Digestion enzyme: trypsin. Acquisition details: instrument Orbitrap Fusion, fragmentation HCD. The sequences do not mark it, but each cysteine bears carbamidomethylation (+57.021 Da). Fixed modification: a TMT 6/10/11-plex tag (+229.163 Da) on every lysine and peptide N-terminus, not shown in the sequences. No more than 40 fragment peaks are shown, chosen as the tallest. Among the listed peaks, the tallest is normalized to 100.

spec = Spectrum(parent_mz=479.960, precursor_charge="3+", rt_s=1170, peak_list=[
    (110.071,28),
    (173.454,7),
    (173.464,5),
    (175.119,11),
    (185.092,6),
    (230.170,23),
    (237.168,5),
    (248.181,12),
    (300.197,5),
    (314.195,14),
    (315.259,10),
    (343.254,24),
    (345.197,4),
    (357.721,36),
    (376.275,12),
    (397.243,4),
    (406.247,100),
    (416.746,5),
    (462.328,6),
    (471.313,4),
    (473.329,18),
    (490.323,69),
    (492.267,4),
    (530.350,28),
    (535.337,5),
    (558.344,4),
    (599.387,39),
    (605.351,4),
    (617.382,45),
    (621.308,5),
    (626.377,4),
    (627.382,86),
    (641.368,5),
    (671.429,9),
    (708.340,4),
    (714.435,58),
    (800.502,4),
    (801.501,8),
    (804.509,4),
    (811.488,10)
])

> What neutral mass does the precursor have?
Neutral mass = 3 × (m/z − 1.00728) = 1436.858 Da.

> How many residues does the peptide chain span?
Length: 9 residues.

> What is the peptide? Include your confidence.
- IFHPPSGPK (prob. 99%)

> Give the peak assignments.
376.275 -> y1; 473.329 -> y2; 237.168 -> y2(2+); 530.350 -> y3; 617.382 -> y4; 714.435 -> y5; 357.721 -> y5(2+); 811.488 -> y6; 406.247 -> y6(2+); 343.254 -> b1; 490.323 -> b2; 627.382 -> b3; 314.195 -> b3(2+); 397.243 -> y6-18(2+); 315.259 -> a1; 462.328 -> a2; 599.387 -> a3; 185.092 -> int(PS); 110.071 -> Imm-H; 230.170 -> cleaved tag

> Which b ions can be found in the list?
b1, b2 and b3.

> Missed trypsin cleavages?
Zero.

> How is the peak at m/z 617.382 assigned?
m/z 617.382 corresponds to y4, i.e. the last 4 residues (SGPK), charge 1+.